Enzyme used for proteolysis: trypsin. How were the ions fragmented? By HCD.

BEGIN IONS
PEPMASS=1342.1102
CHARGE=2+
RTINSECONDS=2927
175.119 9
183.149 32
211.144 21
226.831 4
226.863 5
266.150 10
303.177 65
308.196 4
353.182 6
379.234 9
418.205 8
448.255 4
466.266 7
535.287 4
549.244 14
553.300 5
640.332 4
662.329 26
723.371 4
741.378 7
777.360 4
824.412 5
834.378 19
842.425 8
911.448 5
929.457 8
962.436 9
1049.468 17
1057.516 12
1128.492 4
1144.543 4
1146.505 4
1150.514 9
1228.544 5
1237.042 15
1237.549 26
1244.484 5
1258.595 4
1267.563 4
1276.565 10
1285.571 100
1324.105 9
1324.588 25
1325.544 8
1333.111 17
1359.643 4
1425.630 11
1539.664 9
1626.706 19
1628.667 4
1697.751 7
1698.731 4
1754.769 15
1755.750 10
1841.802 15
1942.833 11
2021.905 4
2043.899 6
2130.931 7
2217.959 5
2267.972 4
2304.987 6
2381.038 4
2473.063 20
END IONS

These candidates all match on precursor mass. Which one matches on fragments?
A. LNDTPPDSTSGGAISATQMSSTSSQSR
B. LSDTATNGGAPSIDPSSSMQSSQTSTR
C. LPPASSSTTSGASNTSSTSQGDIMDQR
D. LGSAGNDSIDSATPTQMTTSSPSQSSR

The peptide is LPPASSSTTSGASNTSSTSQGDIMDQR (C).

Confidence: confident
Fragment assignments: 175.119: y1, 183.149: a2, 211.144: b2, 266.150: int. PPA, 303.177: y2, 308.196: b3, 353.182: int. PPAS, 379.234: b4, 418.205: y3, 448.255: b5-H2O, 466.266: b5, 535.287: b6-H2O, 549.244: y4, 553.300: b6, 640.332: b7, 662.329: y5, 723.371: b8-H2O, 741.378: b8, 777.360: y6, 824.412: b9-H2O, 834.378: y7, 842.425: b9, 911.448: b10-H2O, 929.457: b10, 962.436: y8, 1049.468: y9, 1057.516: b12, 1144.543: b13, 1150.514: y10, 1237.042: y25^2, 1237.549: y11, 1258.595: b14, 1276.565: y26-H2O^2, 1285.571: y26^2, 1324.588: y12, 1333.111: p-H2O^2, 1359.643: b15, 1425.630: y13, 1539.664: y14, 1626.706: y15, 1697.751: y16, 1754.769: y17, 1841.802: y18, 1942.833: y19, 2021.905: b22, 2043.899: y20, 2130.931: y21, 2217.959: y22, 2304.987: y23, 2381.038: b25, 2473.063: y25